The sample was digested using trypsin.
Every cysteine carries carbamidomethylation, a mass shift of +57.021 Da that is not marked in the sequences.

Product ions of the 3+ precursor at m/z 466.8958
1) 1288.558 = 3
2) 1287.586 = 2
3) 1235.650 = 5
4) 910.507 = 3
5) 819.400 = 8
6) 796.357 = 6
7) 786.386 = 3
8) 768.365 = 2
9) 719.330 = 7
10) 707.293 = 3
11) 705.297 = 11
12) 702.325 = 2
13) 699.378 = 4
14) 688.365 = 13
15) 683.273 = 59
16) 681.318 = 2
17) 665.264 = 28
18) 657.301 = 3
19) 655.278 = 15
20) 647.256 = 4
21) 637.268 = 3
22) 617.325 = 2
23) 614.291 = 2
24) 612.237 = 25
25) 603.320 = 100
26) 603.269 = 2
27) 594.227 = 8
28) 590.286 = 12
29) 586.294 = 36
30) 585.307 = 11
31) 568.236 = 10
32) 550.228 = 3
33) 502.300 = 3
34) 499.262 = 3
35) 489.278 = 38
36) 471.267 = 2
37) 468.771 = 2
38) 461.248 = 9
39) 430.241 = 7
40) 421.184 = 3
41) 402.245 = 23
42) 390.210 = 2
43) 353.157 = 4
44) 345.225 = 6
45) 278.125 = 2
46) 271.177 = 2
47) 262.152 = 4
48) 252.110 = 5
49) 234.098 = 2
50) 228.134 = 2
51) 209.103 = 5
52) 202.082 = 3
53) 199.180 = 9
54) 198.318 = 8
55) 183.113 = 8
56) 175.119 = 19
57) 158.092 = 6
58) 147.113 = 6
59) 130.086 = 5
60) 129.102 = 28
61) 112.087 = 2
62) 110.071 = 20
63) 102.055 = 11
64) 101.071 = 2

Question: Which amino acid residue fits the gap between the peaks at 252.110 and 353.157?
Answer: The two peaks differ by 101.047; this matches threonine (T), residue mass 101.048.

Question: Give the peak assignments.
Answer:
y1: 175.119
y3: 345.225
y4: 402.245
y5: 489.278
y6: 603.320
b3: 252.110
b4: 353.157
b7: 612.237
b8: 683.273
b9: 796.357
y1-17: 158.092
y2-17: 271.177
y5-18: 471.267
y6-18: 585.307
y6-17: 586.294
y7-17: 699.378
b3-18: 234.098
b7-18: 594.227
b8-18: 665.264
a8: 655.278
a9: 768.365
int(NS): 202.082
int(IN): 228.134
H immonium: 110.071
R-17 immonium: 112.087

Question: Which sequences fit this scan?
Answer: {"GGHTGSDAINSGGIR": "secure, 99%"}
Likely also present: HAETELEEAQSR/3 at m/z 467.22, with b2 209.103, y2 262.152, y3 390.210, y4 461.248, b5 568.236, y5 590.286, b6 681.318, y6 719.330